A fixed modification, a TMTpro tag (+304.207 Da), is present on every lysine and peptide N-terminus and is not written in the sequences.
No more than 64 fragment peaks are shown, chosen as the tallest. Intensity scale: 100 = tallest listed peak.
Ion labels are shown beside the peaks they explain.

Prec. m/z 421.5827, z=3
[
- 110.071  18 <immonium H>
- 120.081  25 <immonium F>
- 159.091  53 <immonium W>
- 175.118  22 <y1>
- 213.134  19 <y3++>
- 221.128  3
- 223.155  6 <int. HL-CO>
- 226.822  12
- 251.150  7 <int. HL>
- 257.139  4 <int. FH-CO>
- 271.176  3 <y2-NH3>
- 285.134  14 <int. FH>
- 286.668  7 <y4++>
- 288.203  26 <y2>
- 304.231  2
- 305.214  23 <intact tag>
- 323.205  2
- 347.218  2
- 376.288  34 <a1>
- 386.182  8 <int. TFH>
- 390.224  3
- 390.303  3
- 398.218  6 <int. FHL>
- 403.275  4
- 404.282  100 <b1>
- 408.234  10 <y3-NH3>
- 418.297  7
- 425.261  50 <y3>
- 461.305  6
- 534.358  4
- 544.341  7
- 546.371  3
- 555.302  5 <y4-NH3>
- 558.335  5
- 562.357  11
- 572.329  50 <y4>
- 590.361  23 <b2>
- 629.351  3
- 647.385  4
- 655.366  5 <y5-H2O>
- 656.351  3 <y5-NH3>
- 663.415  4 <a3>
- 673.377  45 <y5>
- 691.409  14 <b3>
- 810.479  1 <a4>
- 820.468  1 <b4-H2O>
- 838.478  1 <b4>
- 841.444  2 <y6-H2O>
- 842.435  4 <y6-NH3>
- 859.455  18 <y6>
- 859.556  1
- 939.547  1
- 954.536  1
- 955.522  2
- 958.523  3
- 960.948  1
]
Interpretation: VWTFHLR [99%]
Elemental formula: C55[13C]7H92N14[15N]2O12; Calculated monoisotopic mass: 1261.7256 Da; Precursor mass error: +0.5 ppm; Bonds covered: 6 of 6; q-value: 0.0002; Order not fixed by the main ion series: none

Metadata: Peptides were produced with trypsin as the protease. What were the spectra measured on? Orbitrap Fusion Lumos.